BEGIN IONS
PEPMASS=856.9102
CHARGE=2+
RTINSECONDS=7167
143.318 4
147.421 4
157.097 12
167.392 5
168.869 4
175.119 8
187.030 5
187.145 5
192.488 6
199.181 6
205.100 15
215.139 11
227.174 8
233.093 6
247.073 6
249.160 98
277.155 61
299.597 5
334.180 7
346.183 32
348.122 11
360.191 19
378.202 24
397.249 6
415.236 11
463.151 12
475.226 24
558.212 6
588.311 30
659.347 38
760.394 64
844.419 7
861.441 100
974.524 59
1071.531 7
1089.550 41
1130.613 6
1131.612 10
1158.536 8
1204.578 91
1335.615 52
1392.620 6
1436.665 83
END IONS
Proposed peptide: YLTMDDLTTALEGNR
Conf.: near certain
Chemical formula: C72H117N19O27S; Mass error: -1.7 ppm; Share of listed intensity explained: 86%; Backbone bonds with an ion: 12 of 14; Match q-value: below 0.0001; Protein: Branched-chain-amino-acid aminotransferase, cytosolic (BCAT1, P54687); Residues: 310-324; Neutral mass: 1711.806 Da
Explained peaks: 175.119 [y1]; 187.145 [int LT-CO]; 215.139 [int LT]; 247.073 [int MD]; 249.160 [a2]; 277.155 [b2]; 346.183 [y3]; 348.122 [int TMD]; 360.191 [b3-H2O]; 378.202 [b3]; 463.151 [int TMDD]; 475.226 [y4]; 588.311 [y5]; 659.347 [y6]; 760.394 [y7]; 844.419 [y8-NH3]; 861.441 [y8]; 974.524 [y9]; 1089.550 [y10]; 1204.578 [y11]; 1335.615 [y12]; 1436.665 [y13]

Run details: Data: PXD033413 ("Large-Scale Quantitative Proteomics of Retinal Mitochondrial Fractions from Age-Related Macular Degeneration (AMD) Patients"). The specimen is from Homo sapiens. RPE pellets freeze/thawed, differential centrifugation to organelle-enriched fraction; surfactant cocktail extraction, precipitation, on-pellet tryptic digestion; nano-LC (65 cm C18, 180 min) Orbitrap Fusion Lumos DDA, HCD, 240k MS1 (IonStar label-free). Sample conditions: material: retinal pigment epithelium, organelle-enriched fraction; clinical group: no AMD (Minnesota Grading System stage 1). Digestion enzyme: trypsin. MS used: Orbitrap Fusion Lumos.